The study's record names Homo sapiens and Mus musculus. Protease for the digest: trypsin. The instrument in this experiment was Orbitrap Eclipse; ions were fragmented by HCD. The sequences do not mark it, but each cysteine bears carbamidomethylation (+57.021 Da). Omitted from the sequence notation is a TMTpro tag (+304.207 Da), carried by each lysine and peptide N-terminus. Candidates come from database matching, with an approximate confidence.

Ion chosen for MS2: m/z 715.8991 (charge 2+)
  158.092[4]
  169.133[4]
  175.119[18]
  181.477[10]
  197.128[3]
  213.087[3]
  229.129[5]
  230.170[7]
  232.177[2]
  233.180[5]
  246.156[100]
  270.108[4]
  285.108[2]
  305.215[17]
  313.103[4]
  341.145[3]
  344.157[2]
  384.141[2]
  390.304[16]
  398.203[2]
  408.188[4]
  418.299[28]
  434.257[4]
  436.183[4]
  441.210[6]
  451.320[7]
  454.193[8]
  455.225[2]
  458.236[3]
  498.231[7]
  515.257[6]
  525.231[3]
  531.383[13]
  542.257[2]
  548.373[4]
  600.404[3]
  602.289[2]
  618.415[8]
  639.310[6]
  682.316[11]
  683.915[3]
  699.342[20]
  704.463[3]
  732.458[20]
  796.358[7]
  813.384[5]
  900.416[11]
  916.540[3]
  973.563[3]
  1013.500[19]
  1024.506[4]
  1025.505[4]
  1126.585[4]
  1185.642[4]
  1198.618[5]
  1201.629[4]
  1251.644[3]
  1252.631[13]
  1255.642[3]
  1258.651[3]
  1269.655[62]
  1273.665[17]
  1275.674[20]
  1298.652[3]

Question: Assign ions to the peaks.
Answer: 175.119 y1 +R; 246.156 y2 +A; 458.236 y4 +PD; 515.257 y5 +G; 602.289 y6 +S; 699.342 y7 +P; 813.384 y8 +N; 900.416 y9 +S; 1013.500 y10 +L; 418.299 b1 +I; 531.383 b2 +L; 618.415 b3 +S; 732.458 b4 +N; 916.540 b6 +PS; 973.563 b7 +G; 1185.642 b9 +PD; 158.092 y1-17; 229.129 y2-17; 344.157 y3-17; 441.210 y4-17; 498.231 y5-17; 682.316 y7-17; 796.358 y8-17; 600.404 b3-18; 390.304 a1; 704.463 a4; 213.087 int. PD; 270.108 int. GPD; 341.145 int. GPDA; 454.193 int. PSGPD; 525.231 int. PSGPDA; 305.215 whole tag

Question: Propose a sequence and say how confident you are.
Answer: ILSNPSGPDAR
Confidence in the match: 99%

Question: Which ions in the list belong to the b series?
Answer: b1, b2, b3, b4, b6, b7 and b9.

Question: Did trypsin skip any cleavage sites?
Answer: Missed sites: 0.

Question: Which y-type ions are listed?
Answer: y1, y2, y4, y5, y6, y7, y8, y9 and y10.